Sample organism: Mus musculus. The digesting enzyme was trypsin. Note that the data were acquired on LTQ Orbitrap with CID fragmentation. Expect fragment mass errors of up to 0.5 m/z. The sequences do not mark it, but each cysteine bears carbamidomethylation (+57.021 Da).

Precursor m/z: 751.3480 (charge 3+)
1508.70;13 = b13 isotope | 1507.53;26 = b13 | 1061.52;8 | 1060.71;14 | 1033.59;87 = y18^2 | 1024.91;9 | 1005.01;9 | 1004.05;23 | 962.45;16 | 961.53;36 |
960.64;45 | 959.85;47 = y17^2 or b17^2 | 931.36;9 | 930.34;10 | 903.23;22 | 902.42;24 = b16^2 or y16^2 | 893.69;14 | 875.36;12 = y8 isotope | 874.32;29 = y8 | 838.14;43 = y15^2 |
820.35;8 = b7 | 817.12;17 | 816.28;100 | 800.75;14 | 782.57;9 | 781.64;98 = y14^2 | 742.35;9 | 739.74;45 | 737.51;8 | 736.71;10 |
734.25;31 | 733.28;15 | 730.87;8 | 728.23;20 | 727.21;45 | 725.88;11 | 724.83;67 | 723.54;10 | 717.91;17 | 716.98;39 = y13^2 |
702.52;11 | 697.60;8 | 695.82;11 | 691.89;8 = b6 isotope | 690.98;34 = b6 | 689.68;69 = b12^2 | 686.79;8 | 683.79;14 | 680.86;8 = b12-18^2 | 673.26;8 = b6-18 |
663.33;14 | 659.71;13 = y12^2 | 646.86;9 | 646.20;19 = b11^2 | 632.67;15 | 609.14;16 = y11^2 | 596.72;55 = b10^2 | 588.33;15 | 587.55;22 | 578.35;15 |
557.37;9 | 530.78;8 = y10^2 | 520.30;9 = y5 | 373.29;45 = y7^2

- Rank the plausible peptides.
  {"DAFDEIEDTRVSEPQANTSK": "99%"}

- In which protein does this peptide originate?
  Beta-gamma crystallin domain containing 3 (Crybg3, A0A338P6N4), residues 1303 to 1322.

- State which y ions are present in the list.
  y5, y7, y8, y10, y11, y12, y13, y14, y15 and y18.

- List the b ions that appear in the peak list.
  b6, b7, b10, b11, b12 and b13.

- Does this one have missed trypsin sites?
  The chain stayed uncut after R10, which makes 1.